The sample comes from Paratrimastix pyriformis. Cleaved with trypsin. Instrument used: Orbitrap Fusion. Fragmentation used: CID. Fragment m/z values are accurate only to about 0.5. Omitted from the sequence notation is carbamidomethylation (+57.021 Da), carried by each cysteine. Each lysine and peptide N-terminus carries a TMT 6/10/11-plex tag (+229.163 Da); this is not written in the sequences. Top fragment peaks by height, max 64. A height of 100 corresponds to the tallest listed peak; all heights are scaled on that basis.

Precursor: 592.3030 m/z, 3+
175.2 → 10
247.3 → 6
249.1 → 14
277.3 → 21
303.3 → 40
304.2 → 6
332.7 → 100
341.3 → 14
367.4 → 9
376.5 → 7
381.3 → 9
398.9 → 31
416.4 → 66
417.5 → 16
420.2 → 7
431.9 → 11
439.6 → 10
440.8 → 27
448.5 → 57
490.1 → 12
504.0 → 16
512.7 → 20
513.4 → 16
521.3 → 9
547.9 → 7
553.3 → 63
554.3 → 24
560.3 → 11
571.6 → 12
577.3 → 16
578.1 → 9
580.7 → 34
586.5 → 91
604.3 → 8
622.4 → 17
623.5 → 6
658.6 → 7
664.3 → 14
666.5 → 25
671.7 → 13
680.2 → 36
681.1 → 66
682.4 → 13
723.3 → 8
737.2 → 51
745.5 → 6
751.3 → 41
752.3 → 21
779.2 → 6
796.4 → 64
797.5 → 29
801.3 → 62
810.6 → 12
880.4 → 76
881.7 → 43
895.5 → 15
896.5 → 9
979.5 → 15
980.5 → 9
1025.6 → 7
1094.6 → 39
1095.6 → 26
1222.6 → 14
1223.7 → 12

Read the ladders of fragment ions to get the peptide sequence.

Precursor (3+) at m/z 592.3030: neutral mass 1773.887 Da.

y series read C-terminus first; origin at water plus a proton (19.018):
y1 175.2: +156.2 = R
y2 303.3: +128.1 = Q
y3 416.4: +113.1 = L/I
y4 553.3: +136.9 = H
y6 796.4: +243.1 = tentatively D + Q, or E + N, or G + W, or R + S, order unknown
y7 895.5: +99.1 = V
Mass difference, last y ion to MH+: 879.4 = unidentified residues

b ladder, read from the N-terminal end, beginning with a proton (1.007):
b? 420.2: +419.2 = unidentified residues
b? 521.3: +101.1 = T
b? 622.4: +101.1 = T
b? 751.3: +128.9 = E
b? 880.4: +129.1 = E
b? 979.5: +99.1 = V
b? 1094.6: +115.1 = D
b? 1222.6: +128.0 = Q

So far the sequence reads (419.2 Da)TTEEVDQHLQR, with masses in place of the unread parts. Each L may be isoleucine.

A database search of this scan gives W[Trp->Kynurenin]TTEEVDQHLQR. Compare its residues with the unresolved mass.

- [TMT6plex]-W[Trp->Kynurenin]: calculated 419.237, observed 419.2
The peptide's calculated mass is 1773.885 Da.

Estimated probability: 90%
Peaks accounted for: 175.2 (y1), 277.3 (y4++), 303.3 (y2), 341.3 (y5++), 398.9 (y6++), 416.4 (y3), 417.5 (y3 M+1), 420.2 (b1), 440.8 (b5++), 448.5 (y7++), 490.1 (b6++), 512.7 (y8++), 521.3 (b2), 547.9 (b7++), 553.3 (y4), 554.3 (y4 M+1), 577.3 (y9++), 586.5 (parent-H2O+++), 604.3 (b3-H2O), 622.4 (b3), 623.5 (b3 M+1), 664.3 (y5-NH3), 680.2 (b9++), 737.2 (b10++), 751.3 (b4), 752.3 (b4 M+1), 796.4 (y6), 797.5 (y6 M+1), 801.3 (b11++), 880.4 (b5), 895.5 (y7), 896.5 (y7 M+1), 979.5 (b6), 980.5 (b6 M+1), 1094.6 (b7), 1095.6 (b7 M+1), 1222.6 (b8), 1223.7 (b8 M+1)